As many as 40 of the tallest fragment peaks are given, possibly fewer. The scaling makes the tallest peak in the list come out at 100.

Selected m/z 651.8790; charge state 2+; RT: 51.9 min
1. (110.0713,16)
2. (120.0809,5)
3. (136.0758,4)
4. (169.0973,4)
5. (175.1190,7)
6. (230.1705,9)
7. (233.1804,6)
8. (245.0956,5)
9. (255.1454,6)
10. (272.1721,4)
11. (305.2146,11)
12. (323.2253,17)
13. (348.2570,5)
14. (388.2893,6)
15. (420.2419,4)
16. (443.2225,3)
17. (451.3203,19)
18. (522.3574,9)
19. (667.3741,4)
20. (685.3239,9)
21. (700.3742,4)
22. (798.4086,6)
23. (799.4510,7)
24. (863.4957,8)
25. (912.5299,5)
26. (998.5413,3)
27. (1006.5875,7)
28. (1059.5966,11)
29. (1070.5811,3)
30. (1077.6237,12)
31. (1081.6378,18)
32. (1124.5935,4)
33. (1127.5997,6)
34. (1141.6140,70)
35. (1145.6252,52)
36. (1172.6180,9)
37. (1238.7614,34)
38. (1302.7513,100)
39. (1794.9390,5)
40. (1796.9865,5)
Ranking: {"(+304.21)-FQSPVPAPR": 0.90}
Modified residues: a TMTpro tag on the N-terminus | Molecular formula: C54[13C]7H96N14[15N]2O15 | Calculated monoisotopic mass: 1301.7417 Da | Intensity explained: 28% | Bond coverage: 4 of 8 | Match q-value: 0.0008 | Precursor neutral mass: 1301.743 Da | Order taken from the database: F1-S3, P4-V5, P6-A7
Explained peaks: 120.0809 [Imm-F], 175.1190 [y1], 255.1454 [y2-17], 272.1721 [y2], 305.2146 [cleaved tag], 667.3741 [b3], 863.4957 [b5], 1302.7513 [precursor]

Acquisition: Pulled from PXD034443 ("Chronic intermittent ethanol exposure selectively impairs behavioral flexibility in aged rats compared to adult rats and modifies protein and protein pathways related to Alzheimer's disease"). The sample is from Rattus norvegicus. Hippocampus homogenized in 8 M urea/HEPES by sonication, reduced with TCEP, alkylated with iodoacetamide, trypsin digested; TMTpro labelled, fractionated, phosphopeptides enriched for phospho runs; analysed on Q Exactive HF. Conditions of this sample: material: hippocampus; time: aged (70 weeks old at start); tmt mix: ethanol gavage and water gavage rats; fraction: 9. Protease: trypsin. The spectra were recorded on Q Exactive HF.